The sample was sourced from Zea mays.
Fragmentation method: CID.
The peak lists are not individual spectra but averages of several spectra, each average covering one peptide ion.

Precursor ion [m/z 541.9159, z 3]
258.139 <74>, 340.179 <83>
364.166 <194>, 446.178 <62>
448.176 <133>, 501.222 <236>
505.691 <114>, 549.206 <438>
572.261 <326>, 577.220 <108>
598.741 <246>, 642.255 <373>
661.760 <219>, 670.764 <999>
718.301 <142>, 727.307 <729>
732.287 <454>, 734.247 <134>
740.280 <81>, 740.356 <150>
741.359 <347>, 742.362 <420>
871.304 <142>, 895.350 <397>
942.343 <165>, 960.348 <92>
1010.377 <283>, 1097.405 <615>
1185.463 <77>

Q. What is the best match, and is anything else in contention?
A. AVLGSVSDYC(cam)AHHAH
Conf.: 99%

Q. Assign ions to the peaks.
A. {"int LGS": 258.139, "y3": 364.166, "y7++": 448.176, "y4": 501.222, "y8++": 505.691, "y9++": 549.206, "y5": 572.261, "y10++": 598.741, "y11++": 642.255, "y12-H2O++": 661.760, "y12++": 670.764, "y13-H2O++": 718.301, "y13++": 727.307, "y6": 732.287, "y7": 895.350, "y8": 1010.377, "y9": 1097.405}